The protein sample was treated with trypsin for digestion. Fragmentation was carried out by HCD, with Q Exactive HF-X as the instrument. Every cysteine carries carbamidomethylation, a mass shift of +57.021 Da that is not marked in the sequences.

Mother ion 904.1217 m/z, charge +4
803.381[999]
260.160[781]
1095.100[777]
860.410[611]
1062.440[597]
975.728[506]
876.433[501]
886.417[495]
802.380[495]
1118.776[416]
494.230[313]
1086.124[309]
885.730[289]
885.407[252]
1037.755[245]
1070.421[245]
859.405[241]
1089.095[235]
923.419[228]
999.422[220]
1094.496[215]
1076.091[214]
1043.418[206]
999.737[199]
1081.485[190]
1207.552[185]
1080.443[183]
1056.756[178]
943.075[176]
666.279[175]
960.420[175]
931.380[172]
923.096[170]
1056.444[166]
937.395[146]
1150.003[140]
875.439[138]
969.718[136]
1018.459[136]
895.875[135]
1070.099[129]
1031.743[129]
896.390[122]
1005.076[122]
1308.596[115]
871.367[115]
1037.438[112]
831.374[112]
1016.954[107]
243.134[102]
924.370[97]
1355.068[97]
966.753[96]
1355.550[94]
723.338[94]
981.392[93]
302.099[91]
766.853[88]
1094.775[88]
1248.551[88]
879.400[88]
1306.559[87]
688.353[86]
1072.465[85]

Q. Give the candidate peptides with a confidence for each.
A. TR[Label:13C(6)]DDGDEEGLLTHSEEELEHS[Phospho]QDTDADDGALQ
Probability correct: 0.85
Lower-ranked matches: TR[Label:13C(6)]DDGDEEGLLTHSEEELEHSQDT[Phospho]DADDGALQ, 0.15

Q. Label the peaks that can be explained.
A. y2 at 260.160 | b4 at 494.230 | b6 at 666.279 | b8 at 924.370 | b9 at 981.392 | b11 at 1207.552 | b12 at 1308.596 | b13++ at 723.338 | b14++ at 766.853 | b15++ at 831.374 | b16++ at 895.875 | b17++ at 960.420 | b18++ at 1016.954 | b19++ at 1081.485 | b20++ at 1150.003 | b23++ at 1355.068 | b24+++ at 937.395 | b25+++ at 975.728 | b26+++ at 999.422 | b27+++ at 1037.755 | b28+++ at 1076.091 | b29+++ at 1095.100 | b30+++ at 1118.776 | y2-NH3 at 243.134 | b19-H2O++ at 1072.465 | b22-H3PO4++ at 1248.551 | internal-GDE at 302.099

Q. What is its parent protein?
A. RNA-binding protein Raly (RALY, Q9UKM9), residues 275 to 306.

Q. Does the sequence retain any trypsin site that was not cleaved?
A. No missed sites.